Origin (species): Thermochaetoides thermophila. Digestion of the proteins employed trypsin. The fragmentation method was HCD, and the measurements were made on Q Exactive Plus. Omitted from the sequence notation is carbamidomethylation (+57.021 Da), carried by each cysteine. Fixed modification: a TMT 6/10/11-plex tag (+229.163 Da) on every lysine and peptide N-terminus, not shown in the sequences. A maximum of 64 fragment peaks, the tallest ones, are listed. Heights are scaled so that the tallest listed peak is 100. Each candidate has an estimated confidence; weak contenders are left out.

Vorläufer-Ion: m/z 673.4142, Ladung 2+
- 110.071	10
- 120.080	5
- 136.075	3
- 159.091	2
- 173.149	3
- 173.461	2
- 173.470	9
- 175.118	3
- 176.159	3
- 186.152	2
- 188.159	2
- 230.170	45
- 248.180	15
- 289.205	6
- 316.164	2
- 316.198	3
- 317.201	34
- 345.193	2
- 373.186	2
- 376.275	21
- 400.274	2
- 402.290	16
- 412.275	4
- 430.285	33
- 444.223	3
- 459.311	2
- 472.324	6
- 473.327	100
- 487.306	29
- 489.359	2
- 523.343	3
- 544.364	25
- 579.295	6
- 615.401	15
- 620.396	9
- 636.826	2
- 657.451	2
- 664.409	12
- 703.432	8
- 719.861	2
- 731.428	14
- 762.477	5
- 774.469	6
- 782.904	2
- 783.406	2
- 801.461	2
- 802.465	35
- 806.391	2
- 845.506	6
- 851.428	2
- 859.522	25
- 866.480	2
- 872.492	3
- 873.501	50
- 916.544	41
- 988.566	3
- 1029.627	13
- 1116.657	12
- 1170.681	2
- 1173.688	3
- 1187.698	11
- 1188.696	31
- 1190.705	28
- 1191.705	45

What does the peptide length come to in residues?
Its length is 9 residues.

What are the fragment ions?
376.275 is y1, 473.327 is y2, 544.364 is y3, 615.401 is y4, 762.477 is y5, 859.522 is y6, 916.544 is y7, 1029.627 is y8, 317.201 is b1, 430.285 is b2, 487.306 is b3, 731.428 is b5, 802.465 is b6, 873.501 is b7, 412.275 is b2-H2O, 289.205 is a1, 402.290 is a2, 459.311 is a3, 703.432 is a5, 774.469 is a6, 845.506 is a7, 664.409 is precursor-H2O++, 316.164 is internal PFA, 373.186 is internal GPFA, 120.080 is imm F, 230.170 is intact tag

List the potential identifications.
SIGPFAAPK
Match probability: 99%

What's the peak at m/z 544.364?
Peak m/z 544.364 -> y3: the last 3 residues (APK), charge 1+.

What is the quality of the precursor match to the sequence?
The deviation from the calculated m/z of 673.4158 is -2.4 ppm.